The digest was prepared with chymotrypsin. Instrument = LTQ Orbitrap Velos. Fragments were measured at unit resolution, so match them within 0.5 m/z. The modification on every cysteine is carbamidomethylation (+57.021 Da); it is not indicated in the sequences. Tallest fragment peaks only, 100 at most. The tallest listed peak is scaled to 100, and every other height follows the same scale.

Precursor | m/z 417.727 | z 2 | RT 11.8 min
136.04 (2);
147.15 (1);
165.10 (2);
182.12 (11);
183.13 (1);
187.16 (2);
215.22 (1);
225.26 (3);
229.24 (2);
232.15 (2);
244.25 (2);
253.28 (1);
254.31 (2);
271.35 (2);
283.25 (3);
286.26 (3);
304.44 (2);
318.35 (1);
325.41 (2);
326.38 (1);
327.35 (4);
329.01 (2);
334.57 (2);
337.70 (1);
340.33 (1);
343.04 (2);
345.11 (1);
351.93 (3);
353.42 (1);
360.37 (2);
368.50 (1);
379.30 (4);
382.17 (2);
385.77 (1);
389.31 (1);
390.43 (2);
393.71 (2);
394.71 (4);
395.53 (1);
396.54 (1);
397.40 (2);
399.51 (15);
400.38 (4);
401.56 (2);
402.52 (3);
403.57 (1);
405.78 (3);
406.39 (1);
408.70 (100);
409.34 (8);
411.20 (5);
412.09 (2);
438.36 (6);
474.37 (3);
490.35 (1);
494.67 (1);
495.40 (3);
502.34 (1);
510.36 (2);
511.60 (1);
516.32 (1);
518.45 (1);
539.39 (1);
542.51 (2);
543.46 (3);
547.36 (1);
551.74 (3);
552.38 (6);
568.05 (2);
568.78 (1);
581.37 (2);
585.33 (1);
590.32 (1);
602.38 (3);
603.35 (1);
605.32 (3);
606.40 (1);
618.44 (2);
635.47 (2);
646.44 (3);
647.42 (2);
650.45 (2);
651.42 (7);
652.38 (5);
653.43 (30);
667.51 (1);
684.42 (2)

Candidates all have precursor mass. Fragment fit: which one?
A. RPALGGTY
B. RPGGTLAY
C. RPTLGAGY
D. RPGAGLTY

The answer is A, RPALGGTY. Matched b and y ions per candidate: 13 for A, 7 for B, 5 for C and 9 for D.

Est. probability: 0.99
Peak annotations:
- imm(Y), 136.04
- y1, 182.12
- y2, 283.25
- y4-H2O, 379.30
- precursor-H2O^2, 408.70
- b4, 438.36
- b5, 495.40
- y5, 510.36
- b6, 552.38
- b7, 653.43